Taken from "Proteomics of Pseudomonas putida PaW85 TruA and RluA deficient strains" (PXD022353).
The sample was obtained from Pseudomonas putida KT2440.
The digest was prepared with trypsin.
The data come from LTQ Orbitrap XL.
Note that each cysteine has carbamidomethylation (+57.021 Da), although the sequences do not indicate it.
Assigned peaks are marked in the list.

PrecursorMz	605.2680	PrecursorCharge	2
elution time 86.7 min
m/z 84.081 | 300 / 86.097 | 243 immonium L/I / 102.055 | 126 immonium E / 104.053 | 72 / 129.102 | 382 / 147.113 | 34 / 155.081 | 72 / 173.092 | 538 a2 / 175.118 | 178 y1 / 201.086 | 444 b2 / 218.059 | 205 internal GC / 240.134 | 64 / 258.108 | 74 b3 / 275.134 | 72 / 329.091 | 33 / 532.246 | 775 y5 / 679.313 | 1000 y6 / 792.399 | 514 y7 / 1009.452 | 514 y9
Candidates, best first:
1. AEGCLFGNGER	firm, 99%
Modified residues: only the fixed ones | Chemical formula: C49H76N16O18S | Theoretical neutral mass: 1208.5244 Da | Intensity explained: 82% | Cleavages seen: 6 of 10 | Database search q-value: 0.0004 | Species: Pseudomonas putida | Stretches of unproven order: A1-E2, G7-E10